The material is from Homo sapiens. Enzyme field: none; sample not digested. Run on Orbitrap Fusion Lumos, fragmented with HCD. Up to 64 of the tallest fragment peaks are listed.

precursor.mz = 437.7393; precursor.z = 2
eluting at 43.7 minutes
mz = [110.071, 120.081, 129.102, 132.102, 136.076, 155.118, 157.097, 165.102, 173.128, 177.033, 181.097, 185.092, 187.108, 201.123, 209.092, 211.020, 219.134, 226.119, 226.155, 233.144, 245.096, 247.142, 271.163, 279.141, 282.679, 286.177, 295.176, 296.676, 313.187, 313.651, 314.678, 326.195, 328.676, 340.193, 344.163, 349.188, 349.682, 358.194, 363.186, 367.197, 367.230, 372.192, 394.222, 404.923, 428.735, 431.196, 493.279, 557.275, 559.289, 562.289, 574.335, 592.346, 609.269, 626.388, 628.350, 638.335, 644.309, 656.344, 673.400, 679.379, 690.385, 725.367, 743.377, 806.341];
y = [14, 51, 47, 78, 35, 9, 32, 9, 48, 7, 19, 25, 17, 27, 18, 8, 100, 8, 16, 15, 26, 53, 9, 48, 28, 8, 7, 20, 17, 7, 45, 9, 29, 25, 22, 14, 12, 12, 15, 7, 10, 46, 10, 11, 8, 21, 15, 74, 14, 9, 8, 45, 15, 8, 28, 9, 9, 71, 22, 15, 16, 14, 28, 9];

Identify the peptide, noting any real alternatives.
SPKPM(+15.99)VSL - 99%

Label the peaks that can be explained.
y1 = 132.102; a2 = 157.097; b2 = 185.092; int VS = 187.108; y2-H2O = 201.123; y2 = 219.134; int PK = 226.155; int PM(+15.99) = 245.096; b5++ = 279.141; b3-H2O = 295.176; b3 = 313.187; b6++ = 328.676; int PM(+15.99)V = 344.163; b7-H2O++ = 363.186; b7++ = 372.192; y7++ = 394.222; prec-H2O++ = 428.735; int PM(+15.99)VS = 431.196; b5-CH4SO = 493.279; b5 = 557.275; y5 = 562.289; b6-CH4SO = 592.346; y6-CH4SO = 626.388; a6 = 628.350; b6-H2O = 638.335; b6 = 656.344; b7-CH4SO = 679.379; y6 = 690.385; b7-H2O = 725.367; b7 = 743.377

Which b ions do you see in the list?
b2, b3, b5, b6 and b7.

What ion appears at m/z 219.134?
The peak at m/z 219.134 is assigned to y2, which represents the last 2 residues (SL), charge 1+.